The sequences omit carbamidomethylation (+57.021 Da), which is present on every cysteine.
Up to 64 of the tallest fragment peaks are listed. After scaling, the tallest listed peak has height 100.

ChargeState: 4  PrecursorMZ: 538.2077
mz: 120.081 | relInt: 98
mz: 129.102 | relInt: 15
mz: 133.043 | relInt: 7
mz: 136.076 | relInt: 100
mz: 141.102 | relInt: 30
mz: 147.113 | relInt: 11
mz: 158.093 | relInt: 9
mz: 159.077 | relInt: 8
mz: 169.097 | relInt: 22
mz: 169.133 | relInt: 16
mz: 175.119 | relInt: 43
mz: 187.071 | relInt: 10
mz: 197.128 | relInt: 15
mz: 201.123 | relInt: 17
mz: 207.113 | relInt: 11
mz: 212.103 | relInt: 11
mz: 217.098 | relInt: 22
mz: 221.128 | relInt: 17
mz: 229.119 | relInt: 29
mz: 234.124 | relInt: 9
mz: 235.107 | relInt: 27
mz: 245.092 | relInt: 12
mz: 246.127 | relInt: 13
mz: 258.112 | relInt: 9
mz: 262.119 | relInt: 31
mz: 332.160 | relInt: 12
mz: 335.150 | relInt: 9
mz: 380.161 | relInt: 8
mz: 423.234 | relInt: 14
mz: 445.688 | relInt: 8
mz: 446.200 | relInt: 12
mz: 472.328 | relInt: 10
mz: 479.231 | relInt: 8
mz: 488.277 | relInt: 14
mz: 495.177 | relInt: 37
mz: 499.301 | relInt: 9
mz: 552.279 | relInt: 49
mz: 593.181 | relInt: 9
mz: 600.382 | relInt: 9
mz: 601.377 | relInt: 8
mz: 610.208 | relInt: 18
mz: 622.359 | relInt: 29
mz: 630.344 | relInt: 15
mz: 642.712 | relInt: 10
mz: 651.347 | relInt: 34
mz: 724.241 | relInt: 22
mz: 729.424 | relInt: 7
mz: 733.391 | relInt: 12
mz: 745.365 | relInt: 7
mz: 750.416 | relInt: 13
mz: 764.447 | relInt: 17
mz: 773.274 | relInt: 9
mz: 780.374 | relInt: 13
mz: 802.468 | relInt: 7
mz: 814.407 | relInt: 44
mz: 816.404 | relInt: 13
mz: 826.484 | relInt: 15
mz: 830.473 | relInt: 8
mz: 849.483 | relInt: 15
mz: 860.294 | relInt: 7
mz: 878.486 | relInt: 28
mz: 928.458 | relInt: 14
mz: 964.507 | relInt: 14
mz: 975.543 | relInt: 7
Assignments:
175.119 y(1) +R
335.150 y(2) +C
495.177 y(3) +C
610.208 y(4) +D
773.274 y(5) +Y
642.712 y(9)^2
724.241 y(10)^2 +Y
860.294 y(13)^2 +NSA
197.128 b(2) +VP
158.093 y(1)-NH3
593.181 y(4)-NH3
169.133 a(2)
332.160 internal-PAY
133.043 immonium C(cam)
136.076 immonium Y
Likeliest peptide: VPAYNSAYIECAYDCCR, carrying a calcium ion in place of two protons (+37.947 Da) at an undetermined site (probable)
Source protein: Mucin-2 (Fcgbpl1, E9PVG8) | Position in protein: 663-679 | Taxon: Mus musculus | Neutral mass: 2148.802 Da

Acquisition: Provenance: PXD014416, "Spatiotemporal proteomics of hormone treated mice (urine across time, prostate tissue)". Biological source: Mus musculus. Digested with trypsin. The spectra come from Q Exactive, and fragmentation was by HCD.